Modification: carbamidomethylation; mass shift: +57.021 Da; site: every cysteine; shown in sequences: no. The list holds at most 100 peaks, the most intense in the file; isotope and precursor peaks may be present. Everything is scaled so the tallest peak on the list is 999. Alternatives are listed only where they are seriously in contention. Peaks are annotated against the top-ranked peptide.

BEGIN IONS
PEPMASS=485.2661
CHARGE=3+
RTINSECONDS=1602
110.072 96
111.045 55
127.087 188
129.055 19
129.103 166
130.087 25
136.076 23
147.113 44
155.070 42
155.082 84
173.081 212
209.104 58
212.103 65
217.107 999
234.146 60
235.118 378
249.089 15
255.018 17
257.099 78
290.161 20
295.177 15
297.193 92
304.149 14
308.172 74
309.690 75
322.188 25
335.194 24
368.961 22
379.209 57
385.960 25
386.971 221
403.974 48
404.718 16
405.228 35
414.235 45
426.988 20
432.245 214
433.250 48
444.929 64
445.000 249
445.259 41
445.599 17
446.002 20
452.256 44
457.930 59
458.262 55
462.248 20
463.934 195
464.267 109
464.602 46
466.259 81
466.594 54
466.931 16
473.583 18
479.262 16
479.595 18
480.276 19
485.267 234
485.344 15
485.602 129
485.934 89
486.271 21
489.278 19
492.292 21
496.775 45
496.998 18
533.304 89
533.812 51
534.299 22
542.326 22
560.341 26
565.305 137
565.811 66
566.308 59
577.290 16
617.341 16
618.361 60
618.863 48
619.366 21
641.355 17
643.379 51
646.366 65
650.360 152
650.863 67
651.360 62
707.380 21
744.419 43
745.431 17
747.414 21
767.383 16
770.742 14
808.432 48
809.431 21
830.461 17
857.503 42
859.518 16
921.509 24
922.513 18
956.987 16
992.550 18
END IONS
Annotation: 110.072 H immonium, 127.087 a(2), 129.103 y(1)-H2O, 130.087 y(1)-NH3, 147.113 y(1), 155.082 b(2), 212.103 b(3), 234.146 y(2), 308.172 internal-GLH, 322.188 internal-LHA, 335.194 y(3), 379.209 internal-GLHA, 404.718 y(7)²⁺, 405.228 internal-PGLH, 414.235 y(4)-H2O, 432.245 y(4), 433.250 y(4) iso1, 452.256 y(8)-H2O²⁺, 462.248 b(5), 463.934 p-CH4SO³⁺, 464.267 p-CH4SO³⁺ iso1, 464.602 p-CH4SO³⁺ iso2, 466.259 y(13)³⁺, 466.594 y(13)³⁺ iso1, 466.931 y(13)³⁺ iso2, 479.262 p-H2O³⁺, 479.595 p-NH3³⁺, 485.267 p³⁺, 485.602 p³⁺ iso1, 485.934 p³⁺ iso2, 486.271 p³⁺ iso3, 496.775 y(9)²⁺, 533.304 y(10)-CH4SO²⁺, 542.326 y(5)-H2O, 560.341 y(5), 565.305 y(10)²⁺, 565.811 y(10)²⁺ iso1, 566.308 y(10)²⁺ iso2, 618.361 y(12)-CH4SO²⁺, 618.863 y(12)-CH4SO²⁺ iso1, 619.366 y(12)-CH4SO²⁺ iso2, 641.355 y(12)-H2O²⁺, 643.379 y(6)-CH4SO, 646.366 b(7), 650.360 y(12)²⁺, 650.863 y(12)²⁺ iso1, 651.360 y(12)²⁺ iso2, 707.380 y(6), 747.414 b(8), 808.432 y(7), 809.431 y(7) iso1, 921.509 y(8), 922.513 y(8) iso1, 992.550 y(9)
Matches:
#1 GPGLHAITM[Oxidation]KPTSK | 99%
Modified residues: oxidation on M9; Elemental formula: C63H108N18O19S; Calculated mass: 1452.7759 Da; Error: +0.4 ppm; Backbone bonds with an ion: 13 of 13; Neutral mass: 1452.776 Da

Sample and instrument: This one is from Homo sapiens. Fragmentation was carried out by HCD.